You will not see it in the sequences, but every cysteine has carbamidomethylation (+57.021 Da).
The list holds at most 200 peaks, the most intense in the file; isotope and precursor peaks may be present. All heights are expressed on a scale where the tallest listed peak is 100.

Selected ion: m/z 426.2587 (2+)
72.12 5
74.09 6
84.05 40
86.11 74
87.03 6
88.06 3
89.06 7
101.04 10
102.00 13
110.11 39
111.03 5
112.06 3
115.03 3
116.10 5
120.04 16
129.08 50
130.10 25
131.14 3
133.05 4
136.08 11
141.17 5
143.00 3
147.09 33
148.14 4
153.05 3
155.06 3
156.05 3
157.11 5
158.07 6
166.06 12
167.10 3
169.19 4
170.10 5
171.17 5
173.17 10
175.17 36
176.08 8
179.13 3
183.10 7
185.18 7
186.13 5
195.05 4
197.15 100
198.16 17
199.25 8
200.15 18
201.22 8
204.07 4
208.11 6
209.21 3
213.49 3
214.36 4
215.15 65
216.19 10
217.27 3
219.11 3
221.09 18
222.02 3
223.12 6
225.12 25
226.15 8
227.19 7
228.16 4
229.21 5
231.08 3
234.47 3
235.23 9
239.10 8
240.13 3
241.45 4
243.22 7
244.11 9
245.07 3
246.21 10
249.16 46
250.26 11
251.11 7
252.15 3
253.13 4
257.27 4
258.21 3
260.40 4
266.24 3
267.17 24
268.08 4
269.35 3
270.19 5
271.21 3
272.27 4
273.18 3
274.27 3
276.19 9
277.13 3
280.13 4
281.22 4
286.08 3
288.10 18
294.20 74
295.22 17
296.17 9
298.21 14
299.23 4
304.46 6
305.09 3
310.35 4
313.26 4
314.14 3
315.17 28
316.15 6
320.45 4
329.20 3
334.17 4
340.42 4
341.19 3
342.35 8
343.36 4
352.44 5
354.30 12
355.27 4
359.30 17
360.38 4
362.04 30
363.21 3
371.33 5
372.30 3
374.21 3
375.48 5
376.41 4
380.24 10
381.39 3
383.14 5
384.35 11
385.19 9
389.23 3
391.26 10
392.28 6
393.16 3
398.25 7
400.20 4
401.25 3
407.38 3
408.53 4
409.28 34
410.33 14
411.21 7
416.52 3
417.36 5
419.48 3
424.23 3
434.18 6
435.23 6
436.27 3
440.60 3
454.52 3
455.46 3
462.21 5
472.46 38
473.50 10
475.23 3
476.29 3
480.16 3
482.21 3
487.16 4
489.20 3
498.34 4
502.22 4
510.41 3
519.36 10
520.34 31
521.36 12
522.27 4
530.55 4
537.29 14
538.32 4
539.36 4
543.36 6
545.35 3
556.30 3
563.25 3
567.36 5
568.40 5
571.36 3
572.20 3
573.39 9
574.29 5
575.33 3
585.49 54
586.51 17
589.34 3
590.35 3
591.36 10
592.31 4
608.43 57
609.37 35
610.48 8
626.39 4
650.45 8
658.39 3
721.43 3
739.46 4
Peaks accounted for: 175.17 [y1], 246.21 [y2], 359.30 [y3], 472.46 [y4], 585.49 [y5], 362.04 [y6++], 267.17 [b2], 380.24 [b3], 249.16 [b2-H2O], 102.00 [a1], 86.11 [imm(L/I)], 110.11 [imm(H)], 360.38 [y3 isotope], 381.39 [b3 isotope], 473.50 [y4 isotope], 586.51 [y5 isotope]
Candidate sequences:
1. EHLLLAR | 98%
Formula: C38H66N12O10; Calculated mass: 850.5025 Da; Explained intensity: 22%; Cleavages seen: 6 of 6

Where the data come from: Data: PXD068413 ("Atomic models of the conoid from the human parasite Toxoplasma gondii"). Organism of origin: Toxoplasma gondii. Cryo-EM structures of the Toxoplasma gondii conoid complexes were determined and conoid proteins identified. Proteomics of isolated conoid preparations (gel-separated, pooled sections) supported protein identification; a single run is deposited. Proteins were cut into peptides with trypsin. The experiment used Orbitrap Eclipse as its mass spectrometer. Fragment masses are of low resolution, good to about 0.5 m/z.